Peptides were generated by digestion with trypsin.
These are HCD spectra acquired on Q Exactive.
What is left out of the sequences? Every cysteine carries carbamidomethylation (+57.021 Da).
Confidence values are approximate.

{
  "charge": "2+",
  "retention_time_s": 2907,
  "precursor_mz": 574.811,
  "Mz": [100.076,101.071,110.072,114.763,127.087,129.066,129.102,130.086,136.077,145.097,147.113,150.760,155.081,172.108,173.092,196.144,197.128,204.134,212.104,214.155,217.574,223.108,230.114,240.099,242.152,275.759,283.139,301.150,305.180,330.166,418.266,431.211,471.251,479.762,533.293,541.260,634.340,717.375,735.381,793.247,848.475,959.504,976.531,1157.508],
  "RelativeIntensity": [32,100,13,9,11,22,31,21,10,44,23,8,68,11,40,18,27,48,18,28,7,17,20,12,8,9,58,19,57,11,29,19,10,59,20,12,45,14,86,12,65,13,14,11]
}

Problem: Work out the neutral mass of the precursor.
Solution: The calculation (m/z − 1.00728) × 2 returns 1147.607 Da.

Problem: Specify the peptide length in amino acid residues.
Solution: Its length is 11 residues.

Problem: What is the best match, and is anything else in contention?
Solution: {"ATQLTTDLTGK": 0.99}

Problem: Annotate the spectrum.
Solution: 101.07 = Imm-Q, 735.38 = y7, 155.08 = b2-H2O, 848.48 = y8, 479.76 = y9-H2O²⁺, 283.14 = b3-H2O, 305.18 = y3, 204.13 = y2, 634.34 = y6, 145.10 = a2, 173.09 = b2, 129.10 = y1-H2O, 418.27 = y4, 214.16 = int(QL-CO), 147.11 = y1, 130.09 = y1-NH3, 230.11 = int(TQ), 533.29 = y5, 301.15 = b3, 431.21 = int(LTTD), 212.10 = int(TQ-H2O), 717.38 = y7-H2O, 976.53 = y9, 959.50 = y9-NH3, 330.17 = int(TDL), 242.15 = int(QL)

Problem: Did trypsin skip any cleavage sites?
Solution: No, none.